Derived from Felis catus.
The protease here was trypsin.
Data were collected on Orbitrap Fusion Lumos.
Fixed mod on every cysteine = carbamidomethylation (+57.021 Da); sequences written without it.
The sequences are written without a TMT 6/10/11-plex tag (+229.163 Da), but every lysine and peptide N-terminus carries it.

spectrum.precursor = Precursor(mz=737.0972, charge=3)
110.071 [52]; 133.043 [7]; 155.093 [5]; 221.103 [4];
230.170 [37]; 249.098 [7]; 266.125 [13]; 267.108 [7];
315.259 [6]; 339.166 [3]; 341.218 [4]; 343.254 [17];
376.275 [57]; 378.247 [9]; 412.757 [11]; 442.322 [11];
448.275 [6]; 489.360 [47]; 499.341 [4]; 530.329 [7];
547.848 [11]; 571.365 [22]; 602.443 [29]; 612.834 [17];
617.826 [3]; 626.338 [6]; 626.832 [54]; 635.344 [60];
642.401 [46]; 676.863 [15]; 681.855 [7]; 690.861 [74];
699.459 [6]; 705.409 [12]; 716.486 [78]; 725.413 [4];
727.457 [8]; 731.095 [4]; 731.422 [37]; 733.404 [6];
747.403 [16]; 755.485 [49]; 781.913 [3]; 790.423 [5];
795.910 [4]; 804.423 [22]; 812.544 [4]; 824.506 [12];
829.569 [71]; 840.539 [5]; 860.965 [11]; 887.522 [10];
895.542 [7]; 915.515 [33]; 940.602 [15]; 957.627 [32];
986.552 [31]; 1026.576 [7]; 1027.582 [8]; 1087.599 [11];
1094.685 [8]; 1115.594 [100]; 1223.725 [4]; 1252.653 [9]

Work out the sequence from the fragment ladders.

Precursor record: m/z 737.0972 | charge 3+ | neutral mass 2208.270 Da.

In the y series, reading runs from the C-terminus and begins at water plus a proton (19.018):
y1 376.275: +357.257 = K(+229.16)
y2 489.360: +113.085 = L/I
y3 602.443: +113.083 = L/I
y4 716.486: +114.043 = N
y5 829.569: +113.083 = L/I
y6 957.627: +128.058 = Q
y7 1094.685: +137.058 = H
y8 1223.725: +129.040 = E
MH+ - last y ion: 985.55 = residues left unassigned

b ladder, read from the N-terminal end, beginning with a proton (1.007):
b1 343.254: +342.247 = L/I with the terminal +229.16
b2 442.322: +99.068 = V
b3 571.365: +129.043 = E
b4 642.401: +71.036 = A
b5 755.485: +113.084 = L/I
b6 915.515: +160.030 = C(+57.02)
b7 986.552: +71.037 = A
b8 1115.594: +129.042 = E
b9 1252.653: +137.059 = H

Matched peptide: LVEALCAEHQINLIK. Calculated mass: 2208.271 Da. These steps cannot tell L from I.

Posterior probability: 99%
Ion assignments: 110.071: Imm-H; 133.043: Imm-C(cam); 230.170: tag ion; 249.098: internal-EH-H2O; 266.125: internal-HQ; 267.108: internal-EH; 315.259: a1; 341.218: internal-INL; 343.254: b1; 376.275: y1; 442.322: b2; 489.360: y2; 547.848: y7++; 571.365: b3; 602.443: y3; 617.826: b9-H2O++; 626.832: b9++; 642.401: b4; 681.855: b10-H2O++; 690.861: b10++; 699.459: y4-NH3; 716.486: y4; 731.095: parent-H2O+++; 731.422: parent-NH3+++; 747.403: b11++; 755.485: b5; 795.910: b12-NH3++; 804.423: b12++; 812.544: y5-NH3; 829.569: y5; 860.965: b13++; 887.522: a6; 915.515: b6; 940.602: y6-NH3; 957.627: y6; 986.552: b7; 1087.599: a8; 1094.685: y7; 1115.594: b8; 1223.725: y8; 1252.653: b9